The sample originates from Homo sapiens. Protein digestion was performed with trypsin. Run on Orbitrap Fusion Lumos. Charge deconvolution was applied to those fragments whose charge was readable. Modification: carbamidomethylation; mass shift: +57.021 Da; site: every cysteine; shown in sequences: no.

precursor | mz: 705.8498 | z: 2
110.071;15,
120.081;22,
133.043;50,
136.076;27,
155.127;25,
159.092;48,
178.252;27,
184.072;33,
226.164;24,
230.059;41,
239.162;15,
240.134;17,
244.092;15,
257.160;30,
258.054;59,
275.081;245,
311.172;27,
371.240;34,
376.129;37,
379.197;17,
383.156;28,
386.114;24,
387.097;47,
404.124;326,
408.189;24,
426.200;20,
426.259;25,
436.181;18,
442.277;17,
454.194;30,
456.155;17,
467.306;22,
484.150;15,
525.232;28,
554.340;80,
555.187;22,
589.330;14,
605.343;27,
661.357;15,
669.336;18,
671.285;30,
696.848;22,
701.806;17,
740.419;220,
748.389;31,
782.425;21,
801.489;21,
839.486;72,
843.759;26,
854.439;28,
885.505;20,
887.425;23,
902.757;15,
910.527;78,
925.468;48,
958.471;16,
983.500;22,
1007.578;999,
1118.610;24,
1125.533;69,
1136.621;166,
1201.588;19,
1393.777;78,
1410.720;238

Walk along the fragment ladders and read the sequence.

The precursor ion at m/z 705.8498 carries charge 2+, so its neutral mass is 1409.685 Da.

For the y series, read from the C-terminus and start from water plus a proton (19.018):
y1 155.127: +136.109 = K(+8.01)
y2 226.164: +71.037 = A
y4 467.306: +241.142 = a gap, perhaps L/I + Q
y5 554.340: +87.034 = S
y6 740.419: +186.079 = W
y7 839.486: +99.067 = V
y8 910.527: +71.041 = A
y9 1007.578: +97.051 = P
y10 1136.621: +129.043 = E
The whole peptide (MH+) lies 274.07 above the last y ion, matching a gap, perhaps C(+57.02) + N

b series, N-terminal residue first, counted from a proton (1.007):
b2 275.081: +274.074 = a gap, perhaps C(+57.02) + N
b3 404.124: +129.043 = E
b? 671.285: +267.161 = a stretch that the mass alone does not identify

What the steps support is <gap 274.074>EPAVWS<gap 241.142>AK[Label:13C(6)15N(2)]; they leave the rest open.

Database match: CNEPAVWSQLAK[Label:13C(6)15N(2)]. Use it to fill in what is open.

C[Carbamidomethyl]N weighs 274.074, for the gap of 274.074.
QL weighs 241.143, for the gap of 241.142.
Total: 1409.685 Da calculated, 1409.685 Da from the precursor.

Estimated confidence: firm, 99%
Explained peaks: y1 = 155.127, y2 = 226.164, y4 = 467.306, y5 = 554.340, y6 = 740.419, y7 = 839.486, y8 = 910.527, y9 = 1007.578, y10 = 1136.621, b2 = 275.081, b3 = 404.124, b6 = 671.285, y10-18 = 1118.610, b2-17 = 258.054, b3-18 = 386.114, b3-17 = 387.097, b4-17 = 484.150, b5-17 = 555.187, a1 = 133.043, a3 = 376.129, parent-18^2+ = 696.848, NE internal = 244.092, PAVWSQ internal = 669.336, W immonium = 159.092